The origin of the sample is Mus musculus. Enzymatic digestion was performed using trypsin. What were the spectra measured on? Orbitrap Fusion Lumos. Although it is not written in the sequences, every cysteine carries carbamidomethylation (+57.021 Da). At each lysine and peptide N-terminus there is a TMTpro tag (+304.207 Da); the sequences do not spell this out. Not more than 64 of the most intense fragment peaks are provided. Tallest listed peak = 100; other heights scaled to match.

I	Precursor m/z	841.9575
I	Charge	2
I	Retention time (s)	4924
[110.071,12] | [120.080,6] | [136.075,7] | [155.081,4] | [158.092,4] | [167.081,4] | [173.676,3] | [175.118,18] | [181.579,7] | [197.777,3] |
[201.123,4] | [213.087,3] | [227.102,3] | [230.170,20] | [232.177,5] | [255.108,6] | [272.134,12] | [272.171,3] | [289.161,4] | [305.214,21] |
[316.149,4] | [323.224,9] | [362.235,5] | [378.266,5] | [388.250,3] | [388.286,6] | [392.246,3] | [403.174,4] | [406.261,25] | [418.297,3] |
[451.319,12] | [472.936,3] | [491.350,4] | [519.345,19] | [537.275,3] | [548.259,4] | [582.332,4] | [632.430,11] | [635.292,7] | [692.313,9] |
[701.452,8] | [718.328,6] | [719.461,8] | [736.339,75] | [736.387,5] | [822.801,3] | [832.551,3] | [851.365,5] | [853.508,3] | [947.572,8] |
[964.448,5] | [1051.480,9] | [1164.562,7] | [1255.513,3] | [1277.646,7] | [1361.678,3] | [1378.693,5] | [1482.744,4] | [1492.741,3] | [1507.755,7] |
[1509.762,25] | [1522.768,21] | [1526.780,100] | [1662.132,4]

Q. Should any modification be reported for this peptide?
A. No modifications to list.

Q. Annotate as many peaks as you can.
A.
175.12: y1 +R
289.16: y2 +N
548.26: y4 +QM
635.29: y5 +S
736.34: y6 +T
851.37: y7 +D
964.45: y8 +L
1051.48: y9 +S
1164.56: y10 +I
1277.65: y11 +I
406.26: b1 +T
519.35: b2 +I
632.43: b3 +I
719.46: b4 +S
832.55: b5 +L
947.57: b6 +D
158.09: y1-NH3
272.13: y2-NH3
403.17: y3-NH3
718.33: y6-H2O
701.45: b4-H2O
378.27: a1
491.35: a2
201.12: internal IS
316.15: internal SLD
305.21: tag ion

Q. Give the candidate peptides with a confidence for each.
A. TIISLDTSQMNR
Assignment confidence: 99%